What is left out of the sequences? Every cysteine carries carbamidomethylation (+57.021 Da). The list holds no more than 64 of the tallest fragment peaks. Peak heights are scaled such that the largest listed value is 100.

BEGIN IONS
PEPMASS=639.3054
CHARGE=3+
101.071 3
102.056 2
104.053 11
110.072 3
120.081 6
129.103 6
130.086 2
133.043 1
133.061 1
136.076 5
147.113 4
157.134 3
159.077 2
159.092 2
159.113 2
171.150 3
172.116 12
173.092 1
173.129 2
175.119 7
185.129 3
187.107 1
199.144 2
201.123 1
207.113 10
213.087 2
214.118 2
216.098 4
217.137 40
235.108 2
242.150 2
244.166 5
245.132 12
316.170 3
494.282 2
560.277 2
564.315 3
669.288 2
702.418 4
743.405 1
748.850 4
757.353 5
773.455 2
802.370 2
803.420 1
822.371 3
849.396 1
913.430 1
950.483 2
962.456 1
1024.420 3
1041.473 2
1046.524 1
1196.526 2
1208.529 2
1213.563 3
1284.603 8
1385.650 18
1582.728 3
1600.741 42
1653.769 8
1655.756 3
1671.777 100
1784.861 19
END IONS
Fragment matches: 175.119 y1 | 494.282 y3 | 1213.563 y9 | 1284.603 y10 | 1385.650 y11 | 757.353 y12(2+) | 1600.741 y13 | 1671.777 y14 | 1784.861 y15 | 245.132 b2 | 316.170 b3 | 822.371 y6-NH3 | 748.850 y12-NH3(2+) | 1582.728 y13-H2O | 1653.769 y14-H2O | 217.137 a2 | 157.134 int LA-CO | 159.077 int AS | 173.092 int TA | 173.129 int IS-CO | 185.129 int LA | 201.123 int IS | 216.098 int SQ | 101.071 immonium Q | 102.056 immonium E | 104.053 immonium M | 133.043 immonium C(cam) | 136.076 immonium Y
Assignment: MLASQTATCISEEYRR (confident)
Mods: only the fixed ones
Calculated mass: 1914.8928 Da
Matched intensity: 76%
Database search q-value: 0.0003
Source protein: Eukaryotic translation initiation factor 3 subunit 7-like protein (Tb06.26G9.950, Q587A3)
Residues: 365-380
Taxon: Trypanosoma brucei

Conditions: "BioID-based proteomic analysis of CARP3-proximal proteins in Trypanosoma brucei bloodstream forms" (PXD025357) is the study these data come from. Taxon: Trypanosoma brucei. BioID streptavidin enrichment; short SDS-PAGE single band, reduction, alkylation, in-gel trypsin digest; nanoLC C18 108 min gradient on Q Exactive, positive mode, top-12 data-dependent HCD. Recorded for this sample: material: cells; time: bloodstream form. Protein digestion was performed with trypsin. Data were collected on Q Exactive. Note that fragments of known charge are reported as if singly charged.